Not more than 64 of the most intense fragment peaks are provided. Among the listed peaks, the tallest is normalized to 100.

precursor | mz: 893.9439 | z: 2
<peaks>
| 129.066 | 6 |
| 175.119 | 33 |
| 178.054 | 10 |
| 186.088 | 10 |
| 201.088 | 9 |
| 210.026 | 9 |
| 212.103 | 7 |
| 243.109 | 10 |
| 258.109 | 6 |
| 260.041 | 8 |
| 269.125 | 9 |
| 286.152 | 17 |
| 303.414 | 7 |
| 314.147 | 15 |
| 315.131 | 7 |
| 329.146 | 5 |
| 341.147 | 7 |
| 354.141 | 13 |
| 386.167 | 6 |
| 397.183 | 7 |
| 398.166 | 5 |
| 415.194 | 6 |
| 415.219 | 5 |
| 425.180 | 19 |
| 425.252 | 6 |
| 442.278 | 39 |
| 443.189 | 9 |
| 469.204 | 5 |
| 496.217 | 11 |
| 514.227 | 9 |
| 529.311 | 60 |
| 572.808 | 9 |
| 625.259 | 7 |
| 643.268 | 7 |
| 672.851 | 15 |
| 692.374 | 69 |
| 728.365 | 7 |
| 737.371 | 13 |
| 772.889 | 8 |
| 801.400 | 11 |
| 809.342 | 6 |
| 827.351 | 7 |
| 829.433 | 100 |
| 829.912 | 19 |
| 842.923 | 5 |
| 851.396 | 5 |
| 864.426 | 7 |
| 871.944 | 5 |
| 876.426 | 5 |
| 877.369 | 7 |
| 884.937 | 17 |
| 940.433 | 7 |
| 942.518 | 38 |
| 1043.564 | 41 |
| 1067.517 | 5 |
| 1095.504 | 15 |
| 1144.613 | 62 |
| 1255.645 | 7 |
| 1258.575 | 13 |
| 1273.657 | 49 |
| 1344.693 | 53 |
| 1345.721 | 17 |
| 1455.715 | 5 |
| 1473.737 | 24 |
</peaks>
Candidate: GAGGAEAETTLHYSPAVR (0.99)
Calculated monoisotopic mass: 1785.8646 Da | Explained intensity: 85% | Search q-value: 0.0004 | Source protein: Dihydrolipoamide acetyltransferase component of pyruvate dehydrogenase complex (NITINOP_0947, A0A0S4KWC8) | Residues: 108-125 | Protein's organism: Candidatus Nitrospira | Measured neutral mass: 1785.873 Da | Residues the ladder does not order: G1-A2, P15-V17
What each peak is:
y7 829.433
y6 692.374
y10 1144.613
y5 529.311
y12 1344.693
y11 1273.657
y9 1043.564
y4 442.278
y8 942.518
y1 175.119
y13 1473.737
b6-H2O 425.180
y16^2+ 829.912
parent-H2O^2+ 884.937
a5 286.152
y12^2+ 672.851
b5 314.147
b12 1095.504
b13 1258.575
y13^2+ 737.371
y15^2+ 801.400
b7-H2O 496.217
b4 243.109
b3 186.088
AE internal 201.088
b6 443.189
b7 514.227
y10^2+ 572.808
y14^2+ 772.889
b8 643.268
y13-H2O^2+ 728.365
y11-H2O 1255.645
b8-H2O 625.259
b10-H2O 827.351
GGAE internal 315.131
b11-H2O 940.433
y4-NH3 425.252
a6 415.194
b2 129.066
GAE internal 258.109
a12 1067.517
y13-H2O 1455.715
GAEA internal 329.146

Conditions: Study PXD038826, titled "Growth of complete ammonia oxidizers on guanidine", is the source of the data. The sample derives from Candidatus Nitrospira inopinata. The sample was digested using trypsin. Precursors were fragmented using HCD; instrument: Q Exactive HF.